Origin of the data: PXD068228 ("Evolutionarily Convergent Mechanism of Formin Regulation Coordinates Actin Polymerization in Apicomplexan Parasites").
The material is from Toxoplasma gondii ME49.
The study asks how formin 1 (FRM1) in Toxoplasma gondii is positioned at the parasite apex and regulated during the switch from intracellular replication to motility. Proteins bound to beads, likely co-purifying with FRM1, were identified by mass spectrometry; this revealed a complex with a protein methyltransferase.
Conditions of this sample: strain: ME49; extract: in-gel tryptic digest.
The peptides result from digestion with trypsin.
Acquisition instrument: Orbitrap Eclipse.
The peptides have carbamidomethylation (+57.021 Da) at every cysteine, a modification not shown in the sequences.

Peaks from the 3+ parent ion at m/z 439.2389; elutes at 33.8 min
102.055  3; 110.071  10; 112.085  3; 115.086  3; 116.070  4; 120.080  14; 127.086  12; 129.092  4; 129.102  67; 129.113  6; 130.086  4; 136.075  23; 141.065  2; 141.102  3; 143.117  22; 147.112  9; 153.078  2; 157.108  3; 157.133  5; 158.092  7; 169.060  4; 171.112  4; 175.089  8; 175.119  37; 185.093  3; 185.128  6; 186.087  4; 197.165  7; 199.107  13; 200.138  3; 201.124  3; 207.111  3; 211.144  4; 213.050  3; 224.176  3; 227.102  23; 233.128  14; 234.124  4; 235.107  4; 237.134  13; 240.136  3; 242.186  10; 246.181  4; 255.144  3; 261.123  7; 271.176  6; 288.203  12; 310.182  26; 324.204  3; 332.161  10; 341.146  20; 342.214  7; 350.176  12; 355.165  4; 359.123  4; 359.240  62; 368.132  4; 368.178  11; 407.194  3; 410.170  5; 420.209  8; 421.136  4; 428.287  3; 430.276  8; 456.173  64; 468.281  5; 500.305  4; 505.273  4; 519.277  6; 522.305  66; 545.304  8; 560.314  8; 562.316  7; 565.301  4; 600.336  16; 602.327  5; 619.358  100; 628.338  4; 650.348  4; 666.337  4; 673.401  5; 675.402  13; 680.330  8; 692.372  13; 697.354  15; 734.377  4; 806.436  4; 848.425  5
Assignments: 175.119 (y1), 288.203 (y2), 359.240 (y3), 522.305 (y4), 619.358 (y5), 310.182 (y5++), 734.377 (y6), 848.425 (y7), 242.186 (b2), 468.281 (b4), 697.354 (b6), 157.108 (y1-H2O), 158.092 (y1-NH3), 271.176 (y2-NH3), 342.214 (y3-NH3), 505.273 (y4-NH3), 602.327 (y5-NH3), 224.176 (b2-H2O), 565.301 (b5-NH3), 680.330 (b6-NH3), 157.133 (int. AL-CO), 185.128 (int. AL), 199.107 (int. PE-CO), 207.111 (int. YA-CO), 211.144 (int. IP), 227.102 (int. PE), 233.128 (int. PY-CO), 235.107 (int. YA), 261.123 (int. PY), 332.161 (int. PYA), 341.146 (int. PEN), 359.123 (int. END), 456.173 (int. PEND), 102.055 (immonium E), 112.085 (immonium R-NH3), 129.113 (immonium R), 136.075 (immonium Y)
Plausible peptides:
#1 KIPENDPYALR (prob. 99%)
Mods: none; Formula: C59H94N16O18; Precursor error: +1.3 ppm; Explained intensity: 61%; Backbone bonds with an ion: 8 of 10; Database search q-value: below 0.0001; From protein: Rhoptry neck protein 2 (RON2, B6KV60); Position in protein: 693-703; Residues the ladder does not order: K1-I2, P3-E4